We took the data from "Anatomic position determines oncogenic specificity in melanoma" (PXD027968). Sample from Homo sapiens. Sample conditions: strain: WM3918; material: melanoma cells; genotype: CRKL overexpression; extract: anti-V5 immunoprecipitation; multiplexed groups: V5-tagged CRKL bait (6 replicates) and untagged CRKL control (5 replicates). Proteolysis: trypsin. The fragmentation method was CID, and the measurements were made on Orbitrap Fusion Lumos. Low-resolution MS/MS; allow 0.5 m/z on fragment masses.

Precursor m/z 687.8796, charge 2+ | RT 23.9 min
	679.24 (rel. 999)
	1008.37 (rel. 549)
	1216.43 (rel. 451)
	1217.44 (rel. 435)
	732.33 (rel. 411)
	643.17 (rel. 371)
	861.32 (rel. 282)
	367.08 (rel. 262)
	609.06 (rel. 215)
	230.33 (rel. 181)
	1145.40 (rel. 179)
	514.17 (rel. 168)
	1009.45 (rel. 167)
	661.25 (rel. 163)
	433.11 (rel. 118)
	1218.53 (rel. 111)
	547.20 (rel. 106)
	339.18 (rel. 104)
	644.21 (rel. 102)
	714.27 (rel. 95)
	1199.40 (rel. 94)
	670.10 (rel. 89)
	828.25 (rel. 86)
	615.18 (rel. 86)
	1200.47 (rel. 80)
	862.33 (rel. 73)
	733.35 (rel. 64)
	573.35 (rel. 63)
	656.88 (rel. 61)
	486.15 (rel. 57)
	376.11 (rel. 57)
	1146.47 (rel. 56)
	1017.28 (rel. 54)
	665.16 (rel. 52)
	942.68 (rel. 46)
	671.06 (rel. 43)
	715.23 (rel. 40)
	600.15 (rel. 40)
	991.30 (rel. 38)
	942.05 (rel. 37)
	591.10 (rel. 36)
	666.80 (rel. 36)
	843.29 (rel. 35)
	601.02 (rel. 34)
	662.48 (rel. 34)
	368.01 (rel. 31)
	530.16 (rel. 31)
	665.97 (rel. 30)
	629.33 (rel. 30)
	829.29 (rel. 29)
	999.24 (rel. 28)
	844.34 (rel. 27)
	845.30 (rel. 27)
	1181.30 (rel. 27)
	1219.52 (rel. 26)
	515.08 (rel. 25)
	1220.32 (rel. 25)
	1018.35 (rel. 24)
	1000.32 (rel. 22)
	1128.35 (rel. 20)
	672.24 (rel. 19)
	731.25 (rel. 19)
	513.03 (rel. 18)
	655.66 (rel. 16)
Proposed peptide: [TMT6plex]-HFEANNGK[TMT6plex]
P(correct): 99%
Alternative assignments: nothing close
Molecular formula: C55[13C]8H97N15[15N]2O17
Calculated monoisotopic mass: 1373.7457 Da
Explained intensity: 47%
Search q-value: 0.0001
From protein: Leucine--tRNA ligase, cytoplasmic (LARS1, Q9P2J5)
Location: 958-965
Organism: Homo sapiens
Measured neutral mass: 1373.745 Da
Order not fixed by the main ion series: none
Interpreted peaks: {"a1": 339.18, "b1": 367.08, "b1 M+1": 368.01, "y1": 376.11, "y2": 433.11, "a2": 486.15, "b2": 514.17, "b2 M+1": 515.08, "y3-17": 530.16, "y3": 547.20, "a3": 615.18, "b3": 643.17, "y4": 661.25, "b4": 714.27, "y5": 732.33, "y5 M+1": 733.35, "b5": 828.25, "b5 M+1": 829.29, "y6-18": 843.29, "y6": 861.32, "y6 M+1": 862.33, "y7-17": 991.30, "b7": 999.24, "b7 M+1": 1000.32, "y7": 1008.37, "y7 M+1": 1009.45}